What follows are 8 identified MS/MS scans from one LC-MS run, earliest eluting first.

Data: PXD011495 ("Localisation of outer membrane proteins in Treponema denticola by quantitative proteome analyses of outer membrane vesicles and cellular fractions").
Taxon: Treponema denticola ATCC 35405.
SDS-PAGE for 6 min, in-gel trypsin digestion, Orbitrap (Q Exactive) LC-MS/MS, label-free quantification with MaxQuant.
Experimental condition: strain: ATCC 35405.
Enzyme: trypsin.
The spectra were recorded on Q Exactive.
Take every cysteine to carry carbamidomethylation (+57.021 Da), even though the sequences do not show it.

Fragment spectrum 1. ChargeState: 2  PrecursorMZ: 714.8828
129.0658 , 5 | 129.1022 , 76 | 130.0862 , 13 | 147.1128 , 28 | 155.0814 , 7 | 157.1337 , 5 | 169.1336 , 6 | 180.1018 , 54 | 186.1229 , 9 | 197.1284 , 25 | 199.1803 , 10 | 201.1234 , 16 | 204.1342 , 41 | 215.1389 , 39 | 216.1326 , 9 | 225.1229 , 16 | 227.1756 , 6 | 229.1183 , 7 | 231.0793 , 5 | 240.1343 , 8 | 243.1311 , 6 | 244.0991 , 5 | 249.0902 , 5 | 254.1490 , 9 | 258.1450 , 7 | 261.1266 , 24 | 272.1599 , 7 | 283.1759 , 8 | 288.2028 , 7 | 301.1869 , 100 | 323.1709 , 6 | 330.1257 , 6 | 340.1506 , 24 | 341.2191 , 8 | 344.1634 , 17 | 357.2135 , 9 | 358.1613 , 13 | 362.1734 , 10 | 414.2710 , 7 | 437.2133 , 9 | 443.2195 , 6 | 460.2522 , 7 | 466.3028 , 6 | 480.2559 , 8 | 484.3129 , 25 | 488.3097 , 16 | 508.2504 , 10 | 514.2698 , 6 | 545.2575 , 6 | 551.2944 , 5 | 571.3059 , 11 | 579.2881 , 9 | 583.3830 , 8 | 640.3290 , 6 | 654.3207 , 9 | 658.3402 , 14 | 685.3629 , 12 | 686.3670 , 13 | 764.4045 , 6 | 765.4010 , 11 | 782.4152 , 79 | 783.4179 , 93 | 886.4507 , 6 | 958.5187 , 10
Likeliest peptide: EIDISKEEALPGK
Match probability: 99%
Other possibilities: none
Organism: Treponema denticola | Measured neutral mass: 1427.751 Da
Peak identities:
147.1128  y1
204.1342  y2
301.1869  y3
414.2710  y4
958.5187  y9
243.1311  b2
358.1613  b3
686.3670  b6
508.2504  b9++
129.1022  y1-H2O
130.0862  y1-NH3
186.1229  y2-H2O
283.1759  y3-H2O
225.1229  b2-H2O
340.1506  b3-H2O
215.1389  a2

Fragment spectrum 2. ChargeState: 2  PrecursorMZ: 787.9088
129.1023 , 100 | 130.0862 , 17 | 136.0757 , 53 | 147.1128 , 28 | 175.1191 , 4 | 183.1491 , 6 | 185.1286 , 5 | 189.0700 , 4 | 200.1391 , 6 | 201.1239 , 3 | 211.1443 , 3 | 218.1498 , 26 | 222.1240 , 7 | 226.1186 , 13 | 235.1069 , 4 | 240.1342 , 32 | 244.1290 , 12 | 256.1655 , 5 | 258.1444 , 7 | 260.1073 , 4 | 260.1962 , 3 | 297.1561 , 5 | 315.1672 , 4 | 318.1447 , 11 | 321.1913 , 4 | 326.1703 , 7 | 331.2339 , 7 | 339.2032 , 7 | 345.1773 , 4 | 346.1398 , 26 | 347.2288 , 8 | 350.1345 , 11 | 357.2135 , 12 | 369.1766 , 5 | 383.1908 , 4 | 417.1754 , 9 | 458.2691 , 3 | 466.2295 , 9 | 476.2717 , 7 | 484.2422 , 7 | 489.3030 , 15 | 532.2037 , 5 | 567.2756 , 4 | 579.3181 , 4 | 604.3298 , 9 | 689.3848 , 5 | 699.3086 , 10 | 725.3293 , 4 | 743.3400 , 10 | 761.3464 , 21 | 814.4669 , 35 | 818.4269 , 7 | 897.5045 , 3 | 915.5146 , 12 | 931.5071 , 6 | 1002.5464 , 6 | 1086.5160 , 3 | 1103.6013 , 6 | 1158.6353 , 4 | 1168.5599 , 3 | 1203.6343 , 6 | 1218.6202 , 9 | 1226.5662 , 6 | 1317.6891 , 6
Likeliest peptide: (pyro)-QAYADKTPIDGTIAK
Match probability: 99%
Other possibilities: none
Organism: Treponema denticola | Measured neutral mass: 1573.803 Da
Peak identities:
147.1128  y1
218.1498  y2
331.2339  y3
489.3030  y5
604.3298  y6
814.4669  y8
915.5146  y9
1158.6353  y11
346.1398  b3
417.1754  b4
532.2037  b5
761.3464  b7
1086.5160  b10
129.1023  y1-H2O
130.0862  y1-NH3
200.1391  y2-H2O
201.1239  y2-NH3
897.5045  y9-H2O
743.3400  b7-H2O
1226.5662  b12-H2O
318.1447  a3
183.1491  int PI-CO
185.1286  int IA
211.1443  int PI
235.1069  int AY
244.1290  int DK
315.1672  int ADK
326.1703  int PID
345.1773  int DKT
350.1345  int YAD
383.1908  int PIDG
484.2422  int PIDGT
136.0757  imm. Y

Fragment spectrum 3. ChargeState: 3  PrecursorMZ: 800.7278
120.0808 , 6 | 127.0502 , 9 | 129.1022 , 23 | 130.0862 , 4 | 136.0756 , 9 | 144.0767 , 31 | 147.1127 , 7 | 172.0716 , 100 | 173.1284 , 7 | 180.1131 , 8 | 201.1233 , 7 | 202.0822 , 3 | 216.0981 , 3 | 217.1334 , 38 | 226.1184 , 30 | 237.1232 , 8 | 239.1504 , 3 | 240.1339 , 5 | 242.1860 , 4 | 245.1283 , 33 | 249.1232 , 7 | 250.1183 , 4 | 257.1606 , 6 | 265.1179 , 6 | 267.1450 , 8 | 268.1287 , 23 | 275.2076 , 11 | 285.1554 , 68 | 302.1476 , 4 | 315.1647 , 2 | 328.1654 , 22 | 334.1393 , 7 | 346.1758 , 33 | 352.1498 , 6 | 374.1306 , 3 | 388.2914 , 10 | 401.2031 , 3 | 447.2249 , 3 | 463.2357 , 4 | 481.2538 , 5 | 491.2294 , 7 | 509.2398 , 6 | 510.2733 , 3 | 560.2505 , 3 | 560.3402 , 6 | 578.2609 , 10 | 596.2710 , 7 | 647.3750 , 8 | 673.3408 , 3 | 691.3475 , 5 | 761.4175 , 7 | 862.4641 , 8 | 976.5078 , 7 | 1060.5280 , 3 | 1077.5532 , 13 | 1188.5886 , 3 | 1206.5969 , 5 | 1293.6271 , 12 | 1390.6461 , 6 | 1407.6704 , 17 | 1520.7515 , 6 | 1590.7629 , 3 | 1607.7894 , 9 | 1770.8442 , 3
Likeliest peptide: NGIPFTYSINSETNTNSGDIKK
Match probability: 99%
Other possibilities: none
Organism: Treponema denticola | Measured neutral mass: 2399.162 Da
Peak identities:
147.1127  y1
275.2076  y2
388.2914  y3
560.3402  y5
647.3750  y6
761.4175  y7
862.4641  y8
976.5078  y9
1077.5532  y10
1206.5969  y11
1293.6271  y12
1407.6704  y13
1520.7515  y14
1607.7894  y15
1770.8442  y16
172.0716  b2
285.1554  b3
129.1022  y1-H2O
130.0862  y1-NH3
1060.5280  y10-NH3
1188.5886  y11-H2O
1390.6461  y13-NH3
1590.7629  y15-NH3
267.1450  b3-H2O
268.1287  b3-NH3
144.0767  a2
257.1606  a3
173.1284  int SI-CO
201.1233  int SI
202.0822  int NS
216.0981  int TN
217.1334  int PF-CO
237.1232  int TY-CO
242.1860  int IK
245.1283  int PF
249.1232  int FT
265.1179  int TY
315.1647  int SIN
328.1654  int PFT-H2O
334.1393  int TYS-H2O
346.1758  int PFT
352.1498  int TYS
374.1306  int NSGD
509.2398  int PFTY
596.2710  int PFTYS
120.0808  imm. F
136.0756  imm. Y

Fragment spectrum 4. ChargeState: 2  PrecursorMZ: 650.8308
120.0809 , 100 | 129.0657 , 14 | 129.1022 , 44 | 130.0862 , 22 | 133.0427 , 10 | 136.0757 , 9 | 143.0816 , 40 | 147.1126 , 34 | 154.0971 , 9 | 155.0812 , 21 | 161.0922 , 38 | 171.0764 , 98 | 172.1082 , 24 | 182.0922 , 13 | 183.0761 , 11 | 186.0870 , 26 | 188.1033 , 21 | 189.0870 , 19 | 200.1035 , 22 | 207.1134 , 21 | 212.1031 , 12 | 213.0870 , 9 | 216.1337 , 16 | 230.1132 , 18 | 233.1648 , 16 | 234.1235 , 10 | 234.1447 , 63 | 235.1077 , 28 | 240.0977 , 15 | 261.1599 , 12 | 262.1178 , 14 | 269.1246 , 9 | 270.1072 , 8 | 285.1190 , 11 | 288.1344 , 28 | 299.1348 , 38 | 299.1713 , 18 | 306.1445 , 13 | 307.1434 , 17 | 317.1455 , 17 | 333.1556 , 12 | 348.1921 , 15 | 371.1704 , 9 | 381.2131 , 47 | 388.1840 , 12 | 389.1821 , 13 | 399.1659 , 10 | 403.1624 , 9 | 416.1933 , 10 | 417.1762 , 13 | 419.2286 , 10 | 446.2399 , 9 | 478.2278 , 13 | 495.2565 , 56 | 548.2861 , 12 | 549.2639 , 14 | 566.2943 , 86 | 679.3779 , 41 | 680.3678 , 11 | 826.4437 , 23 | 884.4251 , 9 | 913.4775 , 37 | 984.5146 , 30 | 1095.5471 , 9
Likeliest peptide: STQASFIANFSK
Match probability: 99%
Other possibilities: none
Organism: Treponema denticola | Measured neutral mass: 1299.647 Da
Peak identities:
147.1126  y1
234.1447  y2
381.2131  y3
495.2565  y4
566.2943  y5
679.3779  y6
826.4437  y7
913.4775  y8
984.5146  y9
189.0870  b2
317.1455  b3
388.1840  b4
129.1022  y1-H2O
130.0862  y1-NH3
216.1337  y2-H2O
478.2278  y4-NH3
548.2861  y5-H2O
549.2639  y5-NH3
1095.5471  y10-NH3
171.0764  b2-H2O
299.1348  b3-H2O
161.0922  a2
172.1082  int QA-CO
186.0870  int AN
200.1035  int QA
207.1134  int SF-CO
212.1031  int TQ-H2O
230.1132  int TQ
233.1648  int FI-CO
234.1235  int NF-CO
235.1077  int SF
261.1599  int FI
262.1178  int NF
288.1344  int ASF-H2O
299.1713  int IAN
306.1445  int ASF
333.1556  int ANF
348.1921  int SFI
419.2286  int ASFI
446.2399  int FIAN
120.0809  imm. F

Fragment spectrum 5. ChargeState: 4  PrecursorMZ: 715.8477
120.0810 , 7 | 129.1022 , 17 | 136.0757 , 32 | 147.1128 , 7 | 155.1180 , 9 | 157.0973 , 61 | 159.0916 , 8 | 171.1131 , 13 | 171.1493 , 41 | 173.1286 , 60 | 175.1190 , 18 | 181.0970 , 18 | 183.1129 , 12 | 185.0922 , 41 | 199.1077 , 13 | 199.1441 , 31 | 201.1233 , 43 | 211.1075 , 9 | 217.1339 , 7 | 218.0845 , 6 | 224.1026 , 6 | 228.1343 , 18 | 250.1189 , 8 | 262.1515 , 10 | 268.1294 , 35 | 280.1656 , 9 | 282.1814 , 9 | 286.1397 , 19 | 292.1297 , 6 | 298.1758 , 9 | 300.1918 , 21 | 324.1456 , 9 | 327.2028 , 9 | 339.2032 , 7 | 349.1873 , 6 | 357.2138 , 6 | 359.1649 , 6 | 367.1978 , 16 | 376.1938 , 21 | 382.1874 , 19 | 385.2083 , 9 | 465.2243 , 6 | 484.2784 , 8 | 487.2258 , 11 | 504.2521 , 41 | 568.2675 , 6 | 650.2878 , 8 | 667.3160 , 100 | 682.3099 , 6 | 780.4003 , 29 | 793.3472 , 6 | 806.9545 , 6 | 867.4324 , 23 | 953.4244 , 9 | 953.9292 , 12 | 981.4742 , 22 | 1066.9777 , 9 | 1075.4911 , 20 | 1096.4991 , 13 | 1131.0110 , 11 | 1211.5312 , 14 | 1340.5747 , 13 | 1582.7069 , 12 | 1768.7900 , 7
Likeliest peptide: SPTVVVQPFHWNKEDDNSLYQNSR
Match probability: 99%
Other possibilities: none
Organism: Treponema denticola | Measured neutral mass: 2859.362 Da
Peak identities:
175.1190  y1
262.1515  y2
376.1938  y3
504.2521  y4
667.3160  y5
780.4003  y6
867.4324  y7
981.4742  y8
1096.4991  y9
1211.5312  y10
1340.5747  y11
1582.7069  y13
1768.7900  y14
953.4244  y15++
1075.4911  y17++
185.0922  b2
286.1397  b3
385.2083  b4
484.2784  b5
359.1649  y3-NH3
487.2258  y4-NH3
650.2878  y5-NH3
382.1874  y6-NH3++
1066.9777  y17-NH3++
1131.0110  y18-NH3++
268.1294  b3-H2O
367.1978  b4-H2O
157.0973  a2
357.2138  a4
171.1131  int PT-CO
171.1493  int VV-CO
173.1286  int TV-CO
181.0970  int PT-H2O
183.1129  int TV-H2O
199.1077  int PT
199.1441  int VV
201.1233  int TV
228.1343  int VQ
280.1656  int PTV-H2O
282.1814  int TVV-H2O
292.1297  int YQ
298.1758  int PTV
300.1918  int TVV
324.1456  int HW
327.2028  int VVQ
568.2675  int PFHW
682.3099  int PFHWN
120.0810  imm. F
136.0757  imm. Y
159.0916  imm. W
953.9292  y15++ isotope

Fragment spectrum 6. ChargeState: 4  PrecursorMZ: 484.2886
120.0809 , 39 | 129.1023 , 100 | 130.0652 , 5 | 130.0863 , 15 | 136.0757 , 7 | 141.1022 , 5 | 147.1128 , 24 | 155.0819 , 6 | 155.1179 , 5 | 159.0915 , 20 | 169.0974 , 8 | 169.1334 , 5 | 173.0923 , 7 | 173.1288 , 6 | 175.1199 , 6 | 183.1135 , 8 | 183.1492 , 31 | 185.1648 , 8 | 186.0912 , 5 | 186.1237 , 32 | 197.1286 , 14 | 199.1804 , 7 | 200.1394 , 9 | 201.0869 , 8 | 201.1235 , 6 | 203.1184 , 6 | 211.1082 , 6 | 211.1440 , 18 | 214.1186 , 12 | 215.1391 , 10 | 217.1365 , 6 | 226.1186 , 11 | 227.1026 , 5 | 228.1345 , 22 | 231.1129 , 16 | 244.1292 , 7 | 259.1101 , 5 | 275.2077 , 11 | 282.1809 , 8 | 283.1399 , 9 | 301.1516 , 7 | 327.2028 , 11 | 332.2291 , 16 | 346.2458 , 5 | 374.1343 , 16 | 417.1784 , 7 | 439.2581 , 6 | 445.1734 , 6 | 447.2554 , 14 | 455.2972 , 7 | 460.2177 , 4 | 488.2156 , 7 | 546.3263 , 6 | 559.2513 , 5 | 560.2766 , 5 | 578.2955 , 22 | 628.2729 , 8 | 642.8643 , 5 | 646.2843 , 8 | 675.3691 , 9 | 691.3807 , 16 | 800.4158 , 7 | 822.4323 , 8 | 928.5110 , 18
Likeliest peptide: LNVIPLLDKPELENAKK
Match probability: 90%
Other possibilities: none
Organism: Treponema denticola | Measured neutral mass: 1933.125 Da
Peak identities:
147.1128  y1
275.2077  y2
346.2458  y3
928.5110  y8
642.8643  y11++
228.1345  b2
327.2028  b3
129.1023  y1-H2O
130.0863  y1-NH3
211.1082  b2-NH3
200.1394  a2

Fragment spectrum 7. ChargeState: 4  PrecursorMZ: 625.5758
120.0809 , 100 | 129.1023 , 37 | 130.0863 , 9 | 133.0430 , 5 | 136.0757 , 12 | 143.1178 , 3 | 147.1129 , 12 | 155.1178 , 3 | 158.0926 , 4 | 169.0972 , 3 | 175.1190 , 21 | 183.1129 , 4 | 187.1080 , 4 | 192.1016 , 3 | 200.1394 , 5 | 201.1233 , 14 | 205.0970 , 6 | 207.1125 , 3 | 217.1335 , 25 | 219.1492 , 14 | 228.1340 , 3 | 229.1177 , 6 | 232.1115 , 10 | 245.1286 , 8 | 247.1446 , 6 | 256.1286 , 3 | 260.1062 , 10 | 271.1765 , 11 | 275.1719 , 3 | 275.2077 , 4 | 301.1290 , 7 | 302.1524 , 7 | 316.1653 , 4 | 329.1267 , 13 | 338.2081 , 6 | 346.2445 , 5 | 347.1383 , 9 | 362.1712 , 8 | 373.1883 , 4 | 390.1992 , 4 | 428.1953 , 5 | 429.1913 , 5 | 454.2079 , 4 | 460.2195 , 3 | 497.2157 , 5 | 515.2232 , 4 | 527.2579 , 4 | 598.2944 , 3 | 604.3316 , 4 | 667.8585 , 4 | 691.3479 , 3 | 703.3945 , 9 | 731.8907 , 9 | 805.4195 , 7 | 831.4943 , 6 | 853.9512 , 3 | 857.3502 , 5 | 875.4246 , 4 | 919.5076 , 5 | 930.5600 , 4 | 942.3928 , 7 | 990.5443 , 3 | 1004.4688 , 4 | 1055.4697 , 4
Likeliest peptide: VCSVISFPFGASSTEVKVEEAKK
Match probability: 99%
Other possibilities: none
Organism: Treponema denticola | Measured neutral mass: 2498.274 Da
Peak identities:
147.1129  y1
275.2077  y2
346.2445  y3
604.3316  y5
703.3945  y6
831.4943  y7
930.5600  y8
667.8585  y12++
731.8907  y14++
805.4195  y15++
853.9512  y16++
260.1062  b2
347.1383  b3
129.1023  y1-H2O
130.0863  y1-NH3
329.1267  b3-H2O
428.1953  b4-H2O
232.1115  a2
169.0972  int SV-H2O
183.1129  int IS-H2O
187.1080  int SV
200.1394  int AK
201.1233  int IS
205.0970  int FG
217.1335  int FP-CO
229.1177  int EV
245.1286  int FP
302.1524  int PFG
373.1883  int PFGA
460.2195  int CSVI
120.0809  imm. F
133.0430  imm. C(cam)
Probably co-isolated: YHQEANGGIFVDIINDDAHDAGK, 4+, precursor 625.54. Ions: y3 275.1719, b2 301.1290, y4 390.1992, b3 429.1913, y5 527.2579, y6 598.2944, b8 857.3502, y9 942.3928, y10 1055.4697

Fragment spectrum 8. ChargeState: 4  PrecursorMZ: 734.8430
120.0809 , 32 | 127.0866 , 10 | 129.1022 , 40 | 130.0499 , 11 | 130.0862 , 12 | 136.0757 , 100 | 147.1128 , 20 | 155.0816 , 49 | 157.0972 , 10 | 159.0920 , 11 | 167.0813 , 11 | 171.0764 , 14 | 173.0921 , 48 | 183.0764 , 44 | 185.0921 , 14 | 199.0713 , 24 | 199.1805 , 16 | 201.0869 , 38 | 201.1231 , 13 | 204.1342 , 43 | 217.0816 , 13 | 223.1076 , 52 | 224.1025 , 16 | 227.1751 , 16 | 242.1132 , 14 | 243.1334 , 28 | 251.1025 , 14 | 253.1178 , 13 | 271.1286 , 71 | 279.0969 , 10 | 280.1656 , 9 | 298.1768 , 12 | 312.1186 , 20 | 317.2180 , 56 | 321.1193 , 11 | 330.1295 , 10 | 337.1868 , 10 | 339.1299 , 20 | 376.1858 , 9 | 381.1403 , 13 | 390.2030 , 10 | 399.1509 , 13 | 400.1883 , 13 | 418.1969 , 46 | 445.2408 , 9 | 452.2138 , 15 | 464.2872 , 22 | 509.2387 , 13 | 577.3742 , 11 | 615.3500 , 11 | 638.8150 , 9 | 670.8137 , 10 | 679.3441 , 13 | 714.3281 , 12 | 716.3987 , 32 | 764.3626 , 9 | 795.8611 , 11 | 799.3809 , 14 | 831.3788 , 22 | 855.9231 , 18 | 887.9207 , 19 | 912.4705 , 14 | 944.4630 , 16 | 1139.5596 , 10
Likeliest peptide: EAESYDGPSIIIAYSHCINHGINM(ox)TK
Match probability: 90%
Other possibilities: none
Organism: Treponema denticola | Measured neutral mass: 2935.343 Da
Peak identities:
147.1128  y1
509.2387  y4
679.3441  y6
670.8137  y11++
714.3281  y12++
795.8611  y13++
831.3788  y14++
887.9207  y15++
944.4630  y16++
201.0869  b2
330.1295  b3
129.1022  y1-H2O
130.0862  y1-NH3
445.2408  y4-CH4SO
615.3500  y6-CH4SO
799.3809  y7-NH3
400.1883  y7-NH3++
1139.5596  y10-CH4SO
638.8150  y11-CH4SO++
855.9231  y15-CH4SO++
912.4705  y16-CH4SO++
183.0764  b2-H2O
312.1186  b3-H2O
399.1509  b4-H2O
173.0921  a2
224.1025  int GPS-H2O
242.1132  int GPS
280.1656  int PSI-H2O
298.1768  int PSI
136.0757  imm. Y